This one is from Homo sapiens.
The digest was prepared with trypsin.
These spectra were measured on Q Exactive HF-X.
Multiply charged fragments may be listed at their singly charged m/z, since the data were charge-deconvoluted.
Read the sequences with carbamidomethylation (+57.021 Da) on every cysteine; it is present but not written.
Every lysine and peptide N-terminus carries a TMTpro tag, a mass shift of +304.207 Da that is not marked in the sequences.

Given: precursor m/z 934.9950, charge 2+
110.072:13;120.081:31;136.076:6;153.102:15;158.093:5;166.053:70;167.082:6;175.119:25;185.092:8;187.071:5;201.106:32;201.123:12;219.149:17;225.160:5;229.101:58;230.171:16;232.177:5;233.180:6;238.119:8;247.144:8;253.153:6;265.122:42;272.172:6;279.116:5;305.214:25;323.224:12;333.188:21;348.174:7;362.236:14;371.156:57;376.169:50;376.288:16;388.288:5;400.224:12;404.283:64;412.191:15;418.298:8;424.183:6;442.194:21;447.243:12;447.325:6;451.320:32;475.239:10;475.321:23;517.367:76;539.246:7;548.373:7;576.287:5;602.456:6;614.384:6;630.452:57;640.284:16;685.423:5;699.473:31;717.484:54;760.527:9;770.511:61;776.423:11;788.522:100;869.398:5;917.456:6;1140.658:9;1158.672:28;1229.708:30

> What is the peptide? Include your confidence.
VIISAPSADAPMFVM(ox)
Match probability: 99%

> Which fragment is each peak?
{"y1": 166.05, "y2": 265.12, "y3": 412.19, "y5": 640.28, "b1": 404.28, "b2": 517.37, "b3": 630.45, "b4": 717.48, "b5": 788.52, "b9": 1158.67, "b10": 1229.71, "y2-CH4SO": 201.12, "y5-CH4SO": 576.29, "b4-H2O": 699.47, "b5-H2O": 770.51, "b9-H2O": 1140.66, "a1": 376.29, "a3": 602.46, "a5": 760.53, "int(PS-H2O)": 167.08, "int(PS)": 185.09, "int(AD)": 187.07, "int(PM-CO)": 201.11, "int(FV-CO)": 219.15, "int(PM)": 229.10, "int(FV)": 247.14, "int(MF)": 279.12, "int(PSAD)": 371.16, "int(PMF)": 376.17, "int(PSADA)": 442.19, "int(PMFV)": 475.24, "int(PSADAP)": 539.25, "immonium F": 120.08, "tag ion": 305.21}

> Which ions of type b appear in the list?
b1, b2, b3, b4, b5, b9 and b10.

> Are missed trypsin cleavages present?
None were missed.